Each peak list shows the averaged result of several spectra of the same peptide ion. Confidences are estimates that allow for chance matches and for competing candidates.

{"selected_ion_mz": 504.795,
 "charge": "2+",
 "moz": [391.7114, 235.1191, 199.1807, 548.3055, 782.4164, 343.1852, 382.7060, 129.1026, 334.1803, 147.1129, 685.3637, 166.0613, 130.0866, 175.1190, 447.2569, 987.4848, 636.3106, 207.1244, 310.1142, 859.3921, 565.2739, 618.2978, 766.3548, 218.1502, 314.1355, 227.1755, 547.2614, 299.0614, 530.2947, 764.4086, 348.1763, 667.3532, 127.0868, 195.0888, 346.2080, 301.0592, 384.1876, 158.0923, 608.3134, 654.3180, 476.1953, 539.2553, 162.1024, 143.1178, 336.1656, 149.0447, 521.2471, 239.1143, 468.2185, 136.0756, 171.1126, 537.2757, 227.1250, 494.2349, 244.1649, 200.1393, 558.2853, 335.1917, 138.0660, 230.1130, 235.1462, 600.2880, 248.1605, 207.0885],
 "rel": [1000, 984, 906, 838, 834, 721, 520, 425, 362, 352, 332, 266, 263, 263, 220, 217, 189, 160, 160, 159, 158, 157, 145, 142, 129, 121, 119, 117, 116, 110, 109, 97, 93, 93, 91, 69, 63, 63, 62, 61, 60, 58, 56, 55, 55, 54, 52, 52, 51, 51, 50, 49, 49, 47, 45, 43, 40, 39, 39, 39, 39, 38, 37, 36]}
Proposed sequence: IIPHTTGAAK
Match probability: 0.99
Could also be: none
PTMs: none
Calculated mass: 1007.5764 Da
Bonds covered: 7 of 9
Annotated peaks: y1 147.1129; y2 218.1502; y4 346.2080; y5 447.2569; y6 548.3055; y7 685.3637; y7^2 343.1852; y8 782.4164; y8^2 391.7114; b2 227.1755; y1-H2O 129.1026; y1-NH3 130.0866; y2-H2O 200.1393; y6-H2O 530.2947; y7-H2O 667.3532; y7-H2O^2 334.1803; y8-H2O 764.4086; y8-H2O^2 382.7060; a2 199.1807; internal-PH-CO 207.1244; internal-TGA 230.1130; internal-PH 235.1191; internal-HT 239.1143; internal-PHT 336.1656; internal-PHTTG 494.2349; internal-PHTTGA 565.2739

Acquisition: The sample analysed here came from Escherichia coli. MS2 fragmentation method: HCD.